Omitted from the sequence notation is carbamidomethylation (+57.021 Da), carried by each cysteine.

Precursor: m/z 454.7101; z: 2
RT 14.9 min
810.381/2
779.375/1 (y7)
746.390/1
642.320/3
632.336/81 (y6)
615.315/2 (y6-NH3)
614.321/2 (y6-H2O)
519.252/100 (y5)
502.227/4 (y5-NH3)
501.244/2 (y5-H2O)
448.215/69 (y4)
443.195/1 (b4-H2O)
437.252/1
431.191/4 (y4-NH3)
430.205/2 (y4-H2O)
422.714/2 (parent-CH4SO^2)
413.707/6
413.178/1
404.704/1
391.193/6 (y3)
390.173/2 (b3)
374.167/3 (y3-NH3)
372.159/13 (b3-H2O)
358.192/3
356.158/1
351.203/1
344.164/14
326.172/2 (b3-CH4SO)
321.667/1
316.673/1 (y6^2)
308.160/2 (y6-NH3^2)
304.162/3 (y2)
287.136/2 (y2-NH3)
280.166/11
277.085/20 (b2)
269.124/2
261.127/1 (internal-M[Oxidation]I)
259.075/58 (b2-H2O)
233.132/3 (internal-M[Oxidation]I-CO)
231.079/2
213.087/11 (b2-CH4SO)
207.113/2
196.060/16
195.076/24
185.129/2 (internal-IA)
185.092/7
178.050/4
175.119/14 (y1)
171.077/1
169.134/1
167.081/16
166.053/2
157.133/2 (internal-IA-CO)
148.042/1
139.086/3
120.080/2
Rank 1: EM[Oxidation]IAGSER (99%)
Calculated mass: 907.4069 Da; Mass error: -1.4 ppm; Precursor neutral mass: 907.406 Da; Order taken from the database: none

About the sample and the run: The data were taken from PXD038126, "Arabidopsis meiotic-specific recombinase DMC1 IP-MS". The analysed material came from Arabidopsis thaliana. Sample details: treatment: anti-FLAG immunoprecipitation. The proteins had been digested by trypsin. Spectra from Orbitrap Fusion Lumos, fragmentation method HCD.